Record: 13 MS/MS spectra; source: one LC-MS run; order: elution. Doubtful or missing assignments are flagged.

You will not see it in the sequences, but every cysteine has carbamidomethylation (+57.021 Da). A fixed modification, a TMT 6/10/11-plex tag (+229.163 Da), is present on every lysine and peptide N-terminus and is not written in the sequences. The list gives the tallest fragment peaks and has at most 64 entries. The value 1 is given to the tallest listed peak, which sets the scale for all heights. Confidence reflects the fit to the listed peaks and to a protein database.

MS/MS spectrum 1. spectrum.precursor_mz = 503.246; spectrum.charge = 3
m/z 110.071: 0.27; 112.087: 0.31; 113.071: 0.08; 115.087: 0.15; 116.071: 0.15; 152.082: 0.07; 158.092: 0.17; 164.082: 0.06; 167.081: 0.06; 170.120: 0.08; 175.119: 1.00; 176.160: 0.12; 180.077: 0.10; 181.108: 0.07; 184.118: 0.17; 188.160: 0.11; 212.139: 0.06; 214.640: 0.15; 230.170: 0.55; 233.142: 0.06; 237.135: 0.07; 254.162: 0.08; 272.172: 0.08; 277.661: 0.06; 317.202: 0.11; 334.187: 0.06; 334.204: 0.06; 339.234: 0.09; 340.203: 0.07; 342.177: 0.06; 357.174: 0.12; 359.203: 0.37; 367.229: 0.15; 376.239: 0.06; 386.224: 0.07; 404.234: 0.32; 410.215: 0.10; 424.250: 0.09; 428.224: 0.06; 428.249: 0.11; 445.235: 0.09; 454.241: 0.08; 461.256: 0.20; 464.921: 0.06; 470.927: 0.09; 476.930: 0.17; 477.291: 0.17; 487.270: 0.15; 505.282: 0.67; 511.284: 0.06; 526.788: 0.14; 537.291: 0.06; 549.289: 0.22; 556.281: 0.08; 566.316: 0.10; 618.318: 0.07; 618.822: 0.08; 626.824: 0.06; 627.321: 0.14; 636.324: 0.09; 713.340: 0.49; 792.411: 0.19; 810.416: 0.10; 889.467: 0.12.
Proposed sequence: HGSSDISS(+79.97)PRR [85%]; alternatively HGSSDIS(+79.97)SPRR [10%]
The peaks do not settle the modification site.
Protein match: BUD13 homolog (BUD13, Q9BRD0)
Interpreted peaks, taking the likeliest candidate: 110.071 imm. H | 112.087 imm. R-17 | 158.092 y1-17 | 175.119 y1 | 184.118 b1^2+ | 214.640 y3^2+ | 230.170 whole tag | 339.234 a1 | 357.174 b5^2+ | 367.229 b1 | 424.250 b2 | 511.284 b3 | 618.318 b10-98^2+ | 618.822 b10-98^2+ isotope | 713.340 b5

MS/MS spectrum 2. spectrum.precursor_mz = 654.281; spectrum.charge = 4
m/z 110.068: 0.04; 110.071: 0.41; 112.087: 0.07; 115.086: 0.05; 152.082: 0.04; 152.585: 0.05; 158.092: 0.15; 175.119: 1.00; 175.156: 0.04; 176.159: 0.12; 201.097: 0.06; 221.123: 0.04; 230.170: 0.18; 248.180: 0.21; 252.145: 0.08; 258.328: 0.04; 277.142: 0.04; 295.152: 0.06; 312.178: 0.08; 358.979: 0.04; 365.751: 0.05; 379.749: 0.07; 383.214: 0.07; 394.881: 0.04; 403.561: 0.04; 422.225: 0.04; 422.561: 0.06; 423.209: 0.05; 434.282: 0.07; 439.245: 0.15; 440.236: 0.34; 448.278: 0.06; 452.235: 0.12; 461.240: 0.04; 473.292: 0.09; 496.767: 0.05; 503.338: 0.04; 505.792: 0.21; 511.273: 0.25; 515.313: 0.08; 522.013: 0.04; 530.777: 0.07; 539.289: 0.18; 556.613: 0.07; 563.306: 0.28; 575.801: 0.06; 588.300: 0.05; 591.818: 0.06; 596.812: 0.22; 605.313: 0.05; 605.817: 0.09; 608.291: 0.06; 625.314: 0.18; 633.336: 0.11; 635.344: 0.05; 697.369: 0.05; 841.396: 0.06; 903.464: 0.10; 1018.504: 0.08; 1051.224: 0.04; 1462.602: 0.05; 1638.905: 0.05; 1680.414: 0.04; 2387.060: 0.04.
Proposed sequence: GNKHDDGT(+79.97)QS(+79.97)DSENAGAHR [95%]
Protein match: Centrosomal protein of 170 kDa (CEP170, Q5SW79)
Interpreted peaks: 110.071 imm. H | 112.087 imm. R-17 | 158.092 y1-17 | 175.119 y1 | 230.170 whole tag | 295.152 y2-17 | 312.178 y2 | 379.749 b3^2+ | 383.214 y3 | 394.881 b7^3+ | 422.225 y4-18 | 423.209 y4-17 | 440.236 y4 | 448.278 b4^2+ | 505.792 b5^2+ | 511.273 y5 | 563.306 b6^2+ | 591.818 b7^2+ | 608.291 y6-17 | 625.314 y6 | 633.336 b8-98^2+ | 697.369 b9-98^2+ | 841.396 y8

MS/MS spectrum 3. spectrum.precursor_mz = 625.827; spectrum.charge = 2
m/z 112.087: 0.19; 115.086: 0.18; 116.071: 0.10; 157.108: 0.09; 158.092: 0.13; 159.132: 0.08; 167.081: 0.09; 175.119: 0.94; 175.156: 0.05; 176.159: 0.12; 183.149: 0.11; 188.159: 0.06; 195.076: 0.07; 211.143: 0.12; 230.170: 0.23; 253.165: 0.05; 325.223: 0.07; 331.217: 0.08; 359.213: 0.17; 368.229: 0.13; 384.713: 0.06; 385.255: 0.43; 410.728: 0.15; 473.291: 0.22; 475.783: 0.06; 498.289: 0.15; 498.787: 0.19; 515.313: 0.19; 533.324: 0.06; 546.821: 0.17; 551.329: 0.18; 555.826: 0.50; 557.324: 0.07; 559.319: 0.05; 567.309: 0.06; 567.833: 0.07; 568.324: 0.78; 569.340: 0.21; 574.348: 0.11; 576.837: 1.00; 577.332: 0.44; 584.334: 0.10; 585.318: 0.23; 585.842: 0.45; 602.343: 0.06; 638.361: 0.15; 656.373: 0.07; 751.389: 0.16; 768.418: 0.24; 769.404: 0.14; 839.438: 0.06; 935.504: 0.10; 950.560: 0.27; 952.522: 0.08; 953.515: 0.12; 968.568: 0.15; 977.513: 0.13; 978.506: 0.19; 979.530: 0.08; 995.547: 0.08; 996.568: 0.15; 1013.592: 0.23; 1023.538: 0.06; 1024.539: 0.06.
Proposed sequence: ERSPS(+79.97)PLR [98%]
Protein match: Calcium-regulated heat-stable protein 1 (CARHSP1, Q9Y2V2)
Interpreted peaks: 112.087 imm. R-17 | 157.108 y1-18 | 158.092 y1-17 | 175.119 y1 | 230.170 whole tag | 331.217 a1 | 359.213 b1 | 368.229 y3-17 | 384.713 b5-98^2+ | 385.255 y3 | 498.289 b2-17 | 515.313 b2 | 551.329 y5-98 | 574.348 a3 | 576.837 precursor-98^2+ | 584.334 b3-18 | 585.318 b3-17 | 602.343 b3 | 638.361 y6-98 | 768.418 b5-98

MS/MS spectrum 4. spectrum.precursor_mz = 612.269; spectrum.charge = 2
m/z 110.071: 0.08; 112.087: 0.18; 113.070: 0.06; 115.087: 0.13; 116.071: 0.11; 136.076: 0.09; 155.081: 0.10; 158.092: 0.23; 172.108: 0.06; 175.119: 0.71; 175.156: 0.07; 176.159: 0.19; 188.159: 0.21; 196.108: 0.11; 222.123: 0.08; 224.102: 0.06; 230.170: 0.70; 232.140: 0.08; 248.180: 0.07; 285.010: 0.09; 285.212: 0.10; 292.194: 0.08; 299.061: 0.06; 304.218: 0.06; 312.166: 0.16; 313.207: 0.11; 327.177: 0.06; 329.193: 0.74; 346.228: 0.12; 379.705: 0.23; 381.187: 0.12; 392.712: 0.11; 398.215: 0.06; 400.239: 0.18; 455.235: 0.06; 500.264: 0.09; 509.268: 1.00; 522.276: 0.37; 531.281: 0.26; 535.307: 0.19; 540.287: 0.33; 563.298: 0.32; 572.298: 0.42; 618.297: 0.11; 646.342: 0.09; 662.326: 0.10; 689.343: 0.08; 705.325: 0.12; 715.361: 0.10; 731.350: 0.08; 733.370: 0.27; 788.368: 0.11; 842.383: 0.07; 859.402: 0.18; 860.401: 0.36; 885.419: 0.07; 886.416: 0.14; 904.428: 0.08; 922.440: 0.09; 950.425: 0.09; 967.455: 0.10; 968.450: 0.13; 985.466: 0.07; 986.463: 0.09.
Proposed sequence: M(+15.99)SYTS(+79.97)PGR [95%]
Protein match: Adenomatous polyposis coli protein (APC, P25054)
Interpreted peaks: 112.087 imm. R-17 | 136.076 imm. Y | 158.092 y1-17 | 175.119 y1 | 230.170 whole tag | 232.140 y2 | 312.166 y3-17 | 329.193 y3 | 398.215 y4-98 | 400.239 b2-64 | 563.298 b3-64 | 662.326 y6-98

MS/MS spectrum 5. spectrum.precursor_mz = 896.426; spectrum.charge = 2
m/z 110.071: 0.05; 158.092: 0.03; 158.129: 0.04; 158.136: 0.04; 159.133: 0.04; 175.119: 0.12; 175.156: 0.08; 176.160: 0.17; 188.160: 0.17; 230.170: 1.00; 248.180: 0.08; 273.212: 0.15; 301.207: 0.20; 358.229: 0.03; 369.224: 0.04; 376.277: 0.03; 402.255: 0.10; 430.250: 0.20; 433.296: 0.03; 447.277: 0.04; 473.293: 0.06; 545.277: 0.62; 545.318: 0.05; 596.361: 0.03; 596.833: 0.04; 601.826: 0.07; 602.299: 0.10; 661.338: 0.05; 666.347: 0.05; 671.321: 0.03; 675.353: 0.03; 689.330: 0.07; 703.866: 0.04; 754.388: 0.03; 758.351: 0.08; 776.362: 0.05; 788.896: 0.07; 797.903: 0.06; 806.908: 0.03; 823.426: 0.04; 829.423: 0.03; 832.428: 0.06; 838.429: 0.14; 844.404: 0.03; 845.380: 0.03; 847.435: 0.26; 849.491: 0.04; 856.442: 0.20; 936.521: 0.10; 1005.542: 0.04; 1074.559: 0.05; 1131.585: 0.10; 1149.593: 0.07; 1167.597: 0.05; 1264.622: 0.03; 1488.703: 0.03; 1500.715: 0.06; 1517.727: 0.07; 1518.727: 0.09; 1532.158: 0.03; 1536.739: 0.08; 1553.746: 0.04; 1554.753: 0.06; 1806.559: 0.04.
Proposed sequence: AEDGSS(+79.97)SKEGTSV [45%]; alternatively AEDGSSS(+79.97)KEGTSV [35%]; alternatively AEDGSSSKEGTS(+79.97)V [15%]
The peaks do not settle the modification site.
Protein match: Ribosome-binding protein 1 (RRBP1, Q9P2E9)
Interpreted peaks, taking the likeliest candidate: 230.170 whole tag | 273.212 a1 | 301.207 b1 | 402.255 a2 | 430.250 b2 | 545.277 b3 | 601.826 b8-98^2+ | 602.299 b4 | 661.338 a5 | 666.347 b9-98^2+ | 671.321 b5-18 | 689.330 b5 | 758.351 b6-98 | 788.896 b12-98^2+ | 845.380 b7-98 | 847.435 precursor-98^2+ | 849.491 y6 | 936.521 y7 | 1005.542 y8-98 | 1149.593 y10-98 | 1264.622 y11-98

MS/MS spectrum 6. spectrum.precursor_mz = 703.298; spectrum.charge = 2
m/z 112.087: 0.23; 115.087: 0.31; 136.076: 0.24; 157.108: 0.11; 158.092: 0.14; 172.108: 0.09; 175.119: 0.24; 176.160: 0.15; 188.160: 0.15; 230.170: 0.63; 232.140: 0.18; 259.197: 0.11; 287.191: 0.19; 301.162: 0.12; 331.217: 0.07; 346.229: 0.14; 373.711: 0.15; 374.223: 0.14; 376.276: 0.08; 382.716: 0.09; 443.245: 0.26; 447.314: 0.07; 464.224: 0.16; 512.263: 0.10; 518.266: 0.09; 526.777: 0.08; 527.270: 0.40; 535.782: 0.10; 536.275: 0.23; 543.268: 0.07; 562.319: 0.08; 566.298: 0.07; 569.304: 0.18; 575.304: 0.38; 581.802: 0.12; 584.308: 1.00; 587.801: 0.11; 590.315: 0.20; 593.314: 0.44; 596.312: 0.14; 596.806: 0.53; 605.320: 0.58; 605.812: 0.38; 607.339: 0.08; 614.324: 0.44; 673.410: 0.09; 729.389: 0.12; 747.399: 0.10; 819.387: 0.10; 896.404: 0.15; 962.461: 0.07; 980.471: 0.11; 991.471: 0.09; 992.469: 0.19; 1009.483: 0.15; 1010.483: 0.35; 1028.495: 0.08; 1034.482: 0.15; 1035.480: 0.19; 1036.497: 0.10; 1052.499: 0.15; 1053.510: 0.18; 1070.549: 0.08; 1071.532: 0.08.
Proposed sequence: GSSFRY(+79.97)S(+79.97)GR [55%]; alternatively GSS(+79.97)FRYS(+79.97)GR [45%]
The peaks do not settle the modification site.
Interpreted peaks, taking the likeliest candidate: 112.087 imm. R-17 | 136.076 imm. Y | 157.108 y1-18 | 158.092 y1-17 | 175.119 y1 | 230.170 whole tag | 232.140 y2 | 259.197 a1 | 287.191 b1 | 301.162 y3-98 | 346.229 a2 | 373.711 b5-18^2+ | 374.223 b2 | 382.716 b5^2+ | 443.245 b3-18 | 590.315 b4-18 | 747.399 b5-17

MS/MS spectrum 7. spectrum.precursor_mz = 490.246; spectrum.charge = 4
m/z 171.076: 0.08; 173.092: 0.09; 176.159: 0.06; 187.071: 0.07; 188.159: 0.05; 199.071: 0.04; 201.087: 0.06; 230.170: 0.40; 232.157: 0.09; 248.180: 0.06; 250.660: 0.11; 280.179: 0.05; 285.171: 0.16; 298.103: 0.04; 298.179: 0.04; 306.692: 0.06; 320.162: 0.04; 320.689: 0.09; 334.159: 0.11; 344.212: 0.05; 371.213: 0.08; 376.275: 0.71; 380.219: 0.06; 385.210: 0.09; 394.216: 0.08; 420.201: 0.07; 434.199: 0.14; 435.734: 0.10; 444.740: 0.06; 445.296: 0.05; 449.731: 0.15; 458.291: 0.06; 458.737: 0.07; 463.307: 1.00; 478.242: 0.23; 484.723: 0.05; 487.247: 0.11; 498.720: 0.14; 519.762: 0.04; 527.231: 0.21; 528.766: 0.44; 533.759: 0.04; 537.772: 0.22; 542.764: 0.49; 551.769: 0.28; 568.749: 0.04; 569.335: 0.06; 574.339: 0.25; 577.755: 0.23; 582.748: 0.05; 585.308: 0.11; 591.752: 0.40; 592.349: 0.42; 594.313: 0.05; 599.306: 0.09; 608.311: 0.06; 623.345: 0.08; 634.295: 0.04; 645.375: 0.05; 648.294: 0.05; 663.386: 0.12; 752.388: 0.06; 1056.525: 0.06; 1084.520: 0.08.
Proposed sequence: NRS(+79.97)AEEGELAESK [99%]
Protein match: 182 kDa tankyrase-1-binding protein (TNKS1BP1, Q9C0C2)
Interpreted peaks: 173.092 internal-AE-28 | 187.071 internal-EG | 201.087 internal-AE | 230.170 whole tag | 232.157 y2^2+ | 250.660 b2^2+ | 285.171 b3-98^2+ | 320.689 b4-98^2+ | 334.159 b3^2+ | 344.212 b1 | 376.275 y1 | 385.210 b5-98^2+ | 434.199 b5^2+ | 445.296 y2-18 | 449.731 b6-98^2+ | 463.307 y2 | 478.242 b7-98^2+ | 498.720 b6^2+ | 527.231 b7^2+ | 542.764 b8-98^2+ | 569.335 b3-98 | 574.339 y3-18 | 582.748 b8-18^2+ | 591.752 b8^2+ | 592.349 y3 | 599.306 b9-98^2+ | 645.375 y4-18 | 648.294 b9^2+ | 663.386 y4 | 1084.520 b8-98

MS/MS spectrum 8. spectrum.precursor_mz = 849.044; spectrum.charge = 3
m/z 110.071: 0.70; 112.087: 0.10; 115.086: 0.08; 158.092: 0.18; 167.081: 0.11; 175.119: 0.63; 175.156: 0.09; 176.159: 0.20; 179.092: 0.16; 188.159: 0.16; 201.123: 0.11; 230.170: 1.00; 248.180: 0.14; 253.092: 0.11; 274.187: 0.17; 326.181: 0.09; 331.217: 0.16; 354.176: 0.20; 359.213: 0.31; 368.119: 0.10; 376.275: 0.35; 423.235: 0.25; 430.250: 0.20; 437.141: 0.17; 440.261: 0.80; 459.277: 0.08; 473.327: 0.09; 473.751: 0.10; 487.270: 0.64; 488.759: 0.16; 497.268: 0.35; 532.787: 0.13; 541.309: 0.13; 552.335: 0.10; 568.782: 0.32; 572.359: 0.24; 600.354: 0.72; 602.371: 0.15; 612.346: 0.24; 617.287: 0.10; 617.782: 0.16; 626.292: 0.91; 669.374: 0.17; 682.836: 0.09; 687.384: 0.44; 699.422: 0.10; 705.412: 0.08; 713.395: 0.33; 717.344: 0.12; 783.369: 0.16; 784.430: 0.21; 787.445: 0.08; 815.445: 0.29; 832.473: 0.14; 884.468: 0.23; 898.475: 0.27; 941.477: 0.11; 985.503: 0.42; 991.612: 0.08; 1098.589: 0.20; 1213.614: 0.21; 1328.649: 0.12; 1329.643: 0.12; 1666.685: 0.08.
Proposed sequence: EAGLSQS(+79.97)HDDLSNATATPS(+79.97)VR [95%]
Protein match: Phospholipid transfer protein C2CD2L (C2CD2L, O14523)
Interpreted peaks: 110.071 imm. H | 112.087 imm. R-17 | 158.092 y1-17 | 175.119 y1 | 201.123 internal-LS | 230.170 whole tag | 253.092 internal-HD | 274.187 y2 | 331.217 a1 | 359.213 b1 | 368.119 internal-HDD | 430.250 b2 | 437.141 internal-ATPS(+79.97) | 440.261 y4-98 | 459.277 a3 | 487.270 b3 | 541.309 y5-98 | 568.782 b9-98^2+ | 572.359 a4 | 600.354 b4 | 612.346 y6-98 | 626.292 b10-98^2+ | 669.374 b5-18 | 682.836 b11-98^2+ | 687.384 b5 | 713.395 y7-98 | 783.369 b13-98^2+ | 784.430 y8-98 | 787.445 a6 | 815.445 b6 | 884.468 b7-98 | 898.475 y9-98 | 985.503 y10-98 | 1098.589 y11-98 | 1213.614 y12-98 | 1328.649 y13-98 | 1329.643 y13-98 isotope

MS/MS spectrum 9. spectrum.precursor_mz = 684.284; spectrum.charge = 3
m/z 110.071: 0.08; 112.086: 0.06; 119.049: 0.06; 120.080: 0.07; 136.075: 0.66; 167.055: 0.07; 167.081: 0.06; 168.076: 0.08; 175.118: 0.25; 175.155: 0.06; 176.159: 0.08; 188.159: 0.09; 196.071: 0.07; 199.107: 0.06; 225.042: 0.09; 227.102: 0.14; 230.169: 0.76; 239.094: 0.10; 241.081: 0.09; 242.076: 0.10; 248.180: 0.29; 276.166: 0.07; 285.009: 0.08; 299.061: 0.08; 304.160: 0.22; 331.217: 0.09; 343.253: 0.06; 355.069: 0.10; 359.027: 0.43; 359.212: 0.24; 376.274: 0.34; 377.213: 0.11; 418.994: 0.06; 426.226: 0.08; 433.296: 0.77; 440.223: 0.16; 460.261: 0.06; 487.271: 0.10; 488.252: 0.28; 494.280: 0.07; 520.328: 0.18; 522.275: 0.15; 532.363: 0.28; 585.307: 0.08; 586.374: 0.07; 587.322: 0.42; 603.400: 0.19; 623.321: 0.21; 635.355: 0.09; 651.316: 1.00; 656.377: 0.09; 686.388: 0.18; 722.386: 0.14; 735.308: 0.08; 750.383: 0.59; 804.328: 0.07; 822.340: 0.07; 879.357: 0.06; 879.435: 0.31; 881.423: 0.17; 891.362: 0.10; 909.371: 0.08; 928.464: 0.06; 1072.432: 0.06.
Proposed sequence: EYEVMYSSS(+79.97)CETTR [65%]; alternatively EYEVMYSS(+79.97)SCETTR [20%]; alternatively EYEVMYSSSCET(+79.97)TR [10%]; alternatively EYEVMYS(+79.97)SSCETTR [5%]
The peaks do not settle the modification site.
Protein match: La-related protein 4 (LARP4, Q71RC2)
Interpreted peaks, taking the likeliest candidate: 112.086 imm. R-17 | 136.075 imm. Y | 175.118 y1 | 230.169 whole tag | 276.166 y2 | 331.217 a1 | 359.212 b1 | 377.213 y3 | 494.280 a2 | 522.275 b2 | 623.321 a3 | 651.316 b3 | 722.386 a4 | 735.308 y6-98 | 750.383 b4 | 822.340 y7-98 | 881.423 b5 | 909.371 y8-98 | 1072.432 y9-98

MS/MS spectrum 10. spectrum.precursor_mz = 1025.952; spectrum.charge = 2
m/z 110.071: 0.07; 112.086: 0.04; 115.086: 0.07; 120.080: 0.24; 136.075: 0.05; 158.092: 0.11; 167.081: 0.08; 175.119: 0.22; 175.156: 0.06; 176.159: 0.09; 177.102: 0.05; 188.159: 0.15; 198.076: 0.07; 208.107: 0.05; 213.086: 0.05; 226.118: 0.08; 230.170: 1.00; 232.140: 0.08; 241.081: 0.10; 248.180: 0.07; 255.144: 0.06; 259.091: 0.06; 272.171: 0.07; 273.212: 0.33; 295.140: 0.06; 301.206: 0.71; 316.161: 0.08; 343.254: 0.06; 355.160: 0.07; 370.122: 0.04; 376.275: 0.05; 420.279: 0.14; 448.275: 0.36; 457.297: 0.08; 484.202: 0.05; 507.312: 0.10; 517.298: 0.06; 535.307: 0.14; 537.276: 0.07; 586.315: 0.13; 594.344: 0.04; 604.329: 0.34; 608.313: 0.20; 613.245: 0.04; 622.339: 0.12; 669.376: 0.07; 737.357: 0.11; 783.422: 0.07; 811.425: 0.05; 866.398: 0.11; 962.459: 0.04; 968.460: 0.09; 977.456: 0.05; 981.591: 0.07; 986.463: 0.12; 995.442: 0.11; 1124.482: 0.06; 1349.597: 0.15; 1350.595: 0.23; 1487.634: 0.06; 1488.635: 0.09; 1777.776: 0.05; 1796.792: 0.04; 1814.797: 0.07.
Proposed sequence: AFSS(+79.97)PQEEEEAGFTGR [99%]
Protein match: Elongin-A (ELOA, Q14241)
Interpreted peaks: 112.086 imm. R-17 | 120.080 imm. F | 158.092 y1-17 | 175.119 y1 | 226.118 internal-PQ | 230.170 whole tag | 232.140 y2 | 241.081 internal-EE-18 | 259.091 internal-EE | 273.212 a1 | 301.206 b1 | 316.161 y3-17 | 355.160 internal-PQE | 420.279 a2 | 448.275 b2 | 484.202 internal-PQEE | 507.312 a3 | 517.298 b3-18 | 535.307 b3 | 537.276 y5 | 604.329 b4-98 | 608.313 y6 | 613.245 internal-PQEEE | 737.357 y7 | 866.398 y8 | 995.442 y9 | 1124.482 y10 | 1349.597 y12 | 1350.595 y12 isotope

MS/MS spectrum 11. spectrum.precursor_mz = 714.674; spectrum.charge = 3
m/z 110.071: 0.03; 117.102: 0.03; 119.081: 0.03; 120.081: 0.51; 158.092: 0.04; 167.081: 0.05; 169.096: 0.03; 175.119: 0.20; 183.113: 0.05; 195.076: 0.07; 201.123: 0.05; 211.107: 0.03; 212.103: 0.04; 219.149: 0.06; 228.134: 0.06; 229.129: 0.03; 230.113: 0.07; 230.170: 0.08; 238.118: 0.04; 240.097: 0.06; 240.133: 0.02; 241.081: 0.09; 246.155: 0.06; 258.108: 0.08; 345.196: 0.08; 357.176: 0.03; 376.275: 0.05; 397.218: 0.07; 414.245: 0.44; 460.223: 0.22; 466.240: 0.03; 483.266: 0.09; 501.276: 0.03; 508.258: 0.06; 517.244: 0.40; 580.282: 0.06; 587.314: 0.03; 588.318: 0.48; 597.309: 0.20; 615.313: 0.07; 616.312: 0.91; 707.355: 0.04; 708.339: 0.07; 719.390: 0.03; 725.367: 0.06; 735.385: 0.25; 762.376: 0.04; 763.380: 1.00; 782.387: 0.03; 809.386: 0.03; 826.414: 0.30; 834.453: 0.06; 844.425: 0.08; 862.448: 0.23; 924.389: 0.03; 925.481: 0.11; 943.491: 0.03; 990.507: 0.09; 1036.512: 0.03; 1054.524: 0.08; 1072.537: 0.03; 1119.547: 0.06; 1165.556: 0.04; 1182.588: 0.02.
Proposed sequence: DDGVFVQEVTQNS(+79.97)PAAR [95%]
Protein match: Neuroblast differentiation-associated protein AHNAK (AHNAK, Q09666)
Interpreted peaks: 120.081 imm. F | 158.092 y1-17 | 169.096 internal-PA | 175.119 y1 | 183.113 internal-VT-18 | 201.123 internal-VT | 212.103 internal-TQ-18 | 228.134 internal-VQ | 229.129 y2-17 | 230.113 internal-TQ | 230.170 whole tag | 240.097 internal-QE-18 | 240.133 internal-PAA | 246.155 y2 | 258.108 internal-QE | 345.196 b1 | 357.176 internal-VQE | 397.218 y4-17 | 414.245 y4 | 460.223 b2 | 483.266 y5-98 | 517.244 b3 | 588.318 a4 | 597.309 y6-98 | 616.312 b4 | 725.367 y7-98 | 735.385 a5 | 763.380 b5 | 826.414 y8-98 | 834.453 a6 | 862.448 b6 | 924.389 y8 | 925.481 y9-98 | 990.507 b7 | 1054.524 y10-98 | 1119.547 b8 | 1182.588 y11-98

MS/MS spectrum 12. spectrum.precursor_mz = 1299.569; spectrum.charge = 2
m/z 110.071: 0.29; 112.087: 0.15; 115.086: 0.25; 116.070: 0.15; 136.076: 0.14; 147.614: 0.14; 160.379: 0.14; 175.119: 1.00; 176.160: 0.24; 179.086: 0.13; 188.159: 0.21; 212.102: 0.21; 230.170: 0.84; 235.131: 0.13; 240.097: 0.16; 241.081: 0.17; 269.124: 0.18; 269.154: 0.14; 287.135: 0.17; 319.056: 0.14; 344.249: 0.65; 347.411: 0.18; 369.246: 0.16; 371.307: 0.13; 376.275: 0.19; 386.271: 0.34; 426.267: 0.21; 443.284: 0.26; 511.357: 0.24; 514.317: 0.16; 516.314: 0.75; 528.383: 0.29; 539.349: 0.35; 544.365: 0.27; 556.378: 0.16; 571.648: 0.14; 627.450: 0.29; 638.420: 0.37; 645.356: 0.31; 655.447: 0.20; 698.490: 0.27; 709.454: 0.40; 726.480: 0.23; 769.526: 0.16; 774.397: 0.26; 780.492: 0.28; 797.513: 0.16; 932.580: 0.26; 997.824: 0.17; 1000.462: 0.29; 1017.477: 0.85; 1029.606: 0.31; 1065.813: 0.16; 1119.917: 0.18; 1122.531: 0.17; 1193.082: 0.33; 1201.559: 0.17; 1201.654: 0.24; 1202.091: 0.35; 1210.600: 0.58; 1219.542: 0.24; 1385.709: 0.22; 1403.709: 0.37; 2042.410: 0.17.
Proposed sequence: RGLVAAYS(+79.97)GDS(+79.97)DNEEELVER [95%]; alternatively RGLVAAY(+79.97)S(+79.97)GDSDNEEELVER [5%]
The peaks do not settle the modification site.
Protein match: RNA-binding protein 5 (RBM5, P52756)
Interpreted peaks, taking the likeliest candidate: 112.087 imm. R-17 | 136.076 imm. Y | 175.119 y1 | 230.170 whole tag | 287.135 y2-17 | 386.271 b1 | 426.267 b2-17 | 516.314 y4 | 528.383 a3 | 539.349 b3-17 | 556.378 b3 | 627.450 a4 | 638.420 b4-17 | 645.356 y5 | 655.447 b4 | 698.490 a5 | 709.454 b5-17 | 726.480 b5 | 769.526 a6 | 774.397 y6 | 780.492 b6-17 | 797.513 b6 | 1000.462 y8-17 | 1017.477 y8 | 1029.606 b8-98 | 1201.654 b10-98

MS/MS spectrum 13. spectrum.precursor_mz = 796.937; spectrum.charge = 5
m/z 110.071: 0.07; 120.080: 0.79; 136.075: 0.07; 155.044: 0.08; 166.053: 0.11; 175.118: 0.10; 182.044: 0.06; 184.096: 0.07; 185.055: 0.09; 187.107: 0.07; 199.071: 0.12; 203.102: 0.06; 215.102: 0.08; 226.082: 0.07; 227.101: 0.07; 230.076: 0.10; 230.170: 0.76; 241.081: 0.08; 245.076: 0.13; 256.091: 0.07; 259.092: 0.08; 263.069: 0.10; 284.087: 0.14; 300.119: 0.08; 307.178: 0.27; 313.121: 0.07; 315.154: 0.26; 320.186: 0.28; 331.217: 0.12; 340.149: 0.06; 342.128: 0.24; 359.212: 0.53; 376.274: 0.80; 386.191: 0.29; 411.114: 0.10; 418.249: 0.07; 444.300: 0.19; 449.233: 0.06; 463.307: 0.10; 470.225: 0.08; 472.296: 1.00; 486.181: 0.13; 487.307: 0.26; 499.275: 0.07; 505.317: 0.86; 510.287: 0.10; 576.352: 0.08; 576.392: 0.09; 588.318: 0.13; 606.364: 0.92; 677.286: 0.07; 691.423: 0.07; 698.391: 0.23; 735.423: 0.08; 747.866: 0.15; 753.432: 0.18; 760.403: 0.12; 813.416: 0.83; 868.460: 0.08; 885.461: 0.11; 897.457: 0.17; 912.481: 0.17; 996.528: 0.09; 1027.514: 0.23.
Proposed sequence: EIPEDVDM(+15.99)EEEKES(+79.97)EDS(+79.97)DEENDFTEK [90%]
Protein match: WD repeat-containing protein 75 (WDR75, Q8IWA0)
Interpreted peaks: 120.080 imm. F | 187.107 internal-DV-28 | 215.102 internal-DV | 227.101 internal-PE | 230.076 internal-ND | 230.170 whole tag | 241.081 internal-EE-18 | 245.076 internal-ED | 259.092 internal-EE | 263.069 internal-DM(+15.99) | 331.217 a1 | 342.128 internal-PED | 359.212 b1 | 376.274 y1 | 444.300 a2 | 472.296 b2 | 487.307 y2-18 | 505.317 y2 | 606.364 y3 | 698.391 b4 | 735.423 y4-18 | 753.432 y4 | 813.416 b5 | 868.460 y5 | 912.481 b6 | 1027.514 b7

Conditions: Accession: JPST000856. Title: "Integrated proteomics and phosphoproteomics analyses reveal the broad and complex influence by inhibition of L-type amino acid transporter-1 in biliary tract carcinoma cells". Source species: Homo sapiens. The sample: strain: KKU-100; material: biliary tract cancer cells; extract: IMAC phosphopeptide enrichment. Protease used: trypsin. Acquisition was done on Q Exactive.